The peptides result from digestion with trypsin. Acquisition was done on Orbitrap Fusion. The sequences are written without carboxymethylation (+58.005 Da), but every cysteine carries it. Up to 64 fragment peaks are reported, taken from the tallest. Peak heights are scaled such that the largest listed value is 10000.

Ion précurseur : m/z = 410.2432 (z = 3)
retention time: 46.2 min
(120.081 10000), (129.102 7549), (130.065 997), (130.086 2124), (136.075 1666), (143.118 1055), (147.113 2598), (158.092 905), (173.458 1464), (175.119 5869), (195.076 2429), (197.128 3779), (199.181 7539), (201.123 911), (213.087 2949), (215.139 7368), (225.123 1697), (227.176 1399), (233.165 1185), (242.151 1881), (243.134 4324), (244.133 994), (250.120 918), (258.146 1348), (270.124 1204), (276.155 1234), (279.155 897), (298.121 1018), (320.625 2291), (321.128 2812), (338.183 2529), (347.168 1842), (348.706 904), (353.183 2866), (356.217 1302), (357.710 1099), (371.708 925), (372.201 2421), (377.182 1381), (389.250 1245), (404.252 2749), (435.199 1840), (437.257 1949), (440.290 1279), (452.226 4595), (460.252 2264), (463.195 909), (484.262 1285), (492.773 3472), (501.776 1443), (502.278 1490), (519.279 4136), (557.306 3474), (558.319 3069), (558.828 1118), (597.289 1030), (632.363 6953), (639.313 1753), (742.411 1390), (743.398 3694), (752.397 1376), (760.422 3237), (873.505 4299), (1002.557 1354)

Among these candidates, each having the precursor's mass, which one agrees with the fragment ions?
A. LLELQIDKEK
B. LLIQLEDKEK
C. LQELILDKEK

Result: A, LLELQIDKEK.

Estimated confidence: 99%
Assignments: 147.113 y1, 276.155 y2, 404.252 y3, 519.279 y4, 632.363 y5, 760.422 y6, 873.505 y7, 437.257 y7(2+), 1002.557 y8, 501.776 y8(2+), 558.319 y9(2+), 227.176 b2, 356.217 b3, 129.102 y1-H2O, 130.086 y1-NH3, 258.146 y2-H2O, 742.411 y6-H2O, 743.398 y6-NH3, 371.708 y6-H2O(2+), 372.201 y6-NH3(2+), 492.773 y8-H2O(2+), 199.181 a2, 502.278 y8(2+) isotope